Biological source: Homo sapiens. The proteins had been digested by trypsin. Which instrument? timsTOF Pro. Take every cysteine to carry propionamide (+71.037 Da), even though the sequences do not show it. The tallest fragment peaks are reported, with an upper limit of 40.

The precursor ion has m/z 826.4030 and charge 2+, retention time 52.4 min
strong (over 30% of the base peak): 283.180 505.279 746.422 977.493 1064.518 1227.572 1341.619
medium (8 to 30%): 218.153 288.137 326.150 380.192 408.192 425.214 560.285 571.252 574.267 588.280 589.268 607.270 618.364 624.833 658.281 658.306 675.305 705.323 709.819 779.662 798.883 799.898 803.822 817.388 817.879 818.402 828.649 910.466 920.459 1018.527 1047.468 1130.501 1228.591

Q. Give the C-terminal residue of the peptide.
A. Lysine (K)

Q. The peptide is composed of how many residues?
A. 15 residues long.

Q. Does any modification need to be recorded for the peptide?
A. No.

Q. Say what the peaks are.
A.
218.153: y2
288.137: internal TW
408.192: b5-17
425.214: b5
505.279: y4
560.285: a6
571.252: b6-17
588.280: b6
618.364: y5
658.281: b7-17
675.305: b7
746.422: y6
817.388: parent-18^2
817.879: parent-17^2
920.459: y7
977.493: y8
1064.518: y9
1130.501: b11-17
1227.572: y10
1341.619: y11

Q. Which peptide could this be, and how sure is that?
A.
1. GPGVNYSGCQITWAK 99%